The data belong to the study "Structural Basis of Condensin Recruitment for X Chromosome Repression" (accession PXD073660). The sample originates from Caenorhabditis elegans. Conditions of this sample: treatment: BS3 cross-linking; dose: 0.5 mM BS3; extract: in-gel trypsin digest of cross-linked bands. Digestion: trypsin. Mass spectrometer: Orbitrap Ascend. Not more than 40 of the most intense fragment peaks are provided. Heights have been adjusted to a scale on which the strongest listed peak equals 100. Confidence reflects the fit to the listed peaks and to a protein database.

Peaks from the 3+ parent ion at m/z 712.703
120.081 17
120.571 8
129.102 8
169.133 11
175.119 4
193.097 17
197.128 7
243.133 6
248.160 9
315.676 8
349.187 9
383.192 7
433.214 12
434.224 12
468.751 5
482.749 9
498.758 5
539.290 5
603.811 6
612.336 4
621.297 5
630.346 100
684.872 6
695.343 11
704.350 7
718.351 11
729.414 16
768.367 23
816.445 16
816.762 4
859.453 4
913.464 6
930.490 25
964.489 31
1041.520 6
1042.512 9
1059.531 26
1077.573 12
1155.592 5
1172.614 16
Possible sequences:
1. YK[+57.0215]SGQFPVIENSVPVGETK - 0.60
2. [+57.0215]-YKSGQFPVIENSVPVGETK - 0.10
Localization is not certain.
Marked peaks under the best match: y6 = 630.346; b8 = 964.489; y10 = 1059.531; y9 = 930.490; b6 = 768.367; imm(F) = 120.081; y7 = 729.414; y8 = 816.445; y11 = 1172.614; y4 = 434.224; b9 = 1077.573; b7++ = 433.214; b12-H2O++ = 695.343; internal PV-CO = 169.133; y10-NH3 = 1042.512; b8++ = 482.749; b2 = 349.187; y2 = 248.160; y1-H2O = 129.102; y6++ = 315.676; internal PV = 197.128; b12++ = 704.350; internal PVGE = 383.192; y13++ = 684.872; internal IE = 243.133; b10++ = 603.811; y9-NH3 = 913.464; y10-H2O = 1041.520; b5 = 621.297; b9++ = 539.290; y11-NH3 = 1155.592; y6-H2O = 612.336